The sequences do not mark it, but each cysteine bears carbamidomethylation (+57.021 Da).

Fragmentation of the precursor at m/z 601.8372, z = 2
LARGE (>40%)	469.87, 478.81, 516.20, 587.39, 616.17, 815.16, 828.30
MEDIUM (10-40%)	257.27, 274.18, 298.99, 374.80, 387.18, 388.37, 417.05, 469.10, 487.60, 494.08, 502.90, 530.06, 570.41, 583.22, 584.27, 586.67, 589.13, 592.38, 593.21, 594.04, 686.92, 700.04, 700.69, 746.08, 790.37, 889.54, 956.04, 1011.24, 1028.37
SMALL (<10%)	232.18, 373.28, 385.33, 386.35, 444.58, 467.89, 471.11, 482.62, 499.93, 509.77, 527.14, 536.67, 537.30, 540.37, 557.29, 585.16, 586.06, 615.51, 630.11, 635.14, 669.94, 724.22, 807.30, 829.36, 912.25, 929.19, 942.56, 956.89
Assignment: FVQQLAQNVR (very high)
Modifications: none
Theoretical neutral mass: 1201.6568 Da
Precursor error: +2.6 ppm
Share of listed intensity explained: 46%
Backbone bonds with an ion: 8 of 9
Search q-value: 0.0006
Taxon: Trichococcus patagoniensis
Observed mass: 1201.660 Da
Ions assigned: y2 at 274.18, b3 at 374.80, y8^2+ at 478.81, b4 at 502.90, y4 at 516.20, y5 at 587.39, p-H2O^2+ at 592.38, b5 at 616.17, y6 at 700.04, b7 at 815.16, y7 at 828.30, y7 M+1 at 829.36, b8-NH3 at 912.25, b8 at 929.19, b9-NH3 at 1011.24, b9 at 1028.37

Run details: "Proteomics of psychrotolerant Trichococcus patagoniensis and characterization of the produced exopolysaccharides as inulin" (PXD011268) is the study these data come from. Sample: Trichococcus patagoniensis. The sample: strain: DSM 18806T; material: cells; treatment: growth at 0 °C; extract: French press lysate, in-gel tryptic digest; fraction: gel slice c. For digestion, trypsin was used. Peptides were fragmented with CID and the spectra were recorded on LTQ Orbitrap. MS2 resolution: low (0.5 m/z tolerance).